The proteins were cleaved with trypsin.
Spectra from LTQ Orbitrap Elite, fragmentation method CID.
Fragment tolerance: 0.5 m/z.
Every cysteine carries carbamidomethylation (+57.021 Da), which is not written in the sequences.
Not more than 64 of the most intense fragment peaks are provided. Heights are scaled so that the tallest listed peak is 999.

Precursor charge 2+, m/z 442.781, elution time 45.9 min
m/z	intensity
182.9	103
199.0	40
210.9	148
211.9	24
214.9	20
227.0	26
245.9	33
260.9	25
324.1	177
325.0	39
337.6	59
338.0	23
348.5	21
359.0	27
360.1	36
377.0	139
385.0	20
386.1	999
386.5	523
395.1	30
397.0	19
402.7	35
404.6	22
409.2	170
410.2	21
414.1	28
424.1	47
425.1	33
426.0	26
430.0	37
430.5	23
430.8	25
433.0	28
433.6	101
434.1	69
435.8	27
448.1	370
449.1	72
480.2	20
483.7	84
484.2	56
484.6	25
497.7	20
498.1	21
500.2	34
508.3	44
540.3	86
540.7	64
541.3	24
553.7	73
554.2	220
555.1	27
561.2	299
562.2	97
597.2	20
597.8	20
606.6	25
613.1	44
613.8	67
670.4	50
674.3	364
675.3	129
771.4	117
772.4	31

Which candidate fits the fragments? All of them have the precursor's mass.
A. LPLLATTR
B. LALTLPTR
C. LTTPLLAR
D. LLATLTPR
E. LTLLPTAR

Best fit: A
Matched ions (b and y): 10 for A, 2 for B, 6 for C, 4 for D and 5 for E.

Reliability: 0.99
Fragment matches: y3 377.0 | y4 448.1 | y5 561.2 | y6 674.3 | y7 771.4 | y7++ 386.1 | b2 210.9 | b3 324.1 | b5 508.3 | a2 182.9 | a4 409.2 | prec-H2O++ 433.6 | y4 iso1 449.1 | y5 iso1 562.2 | y6 iso1 675.3 | y7 iso1 772.4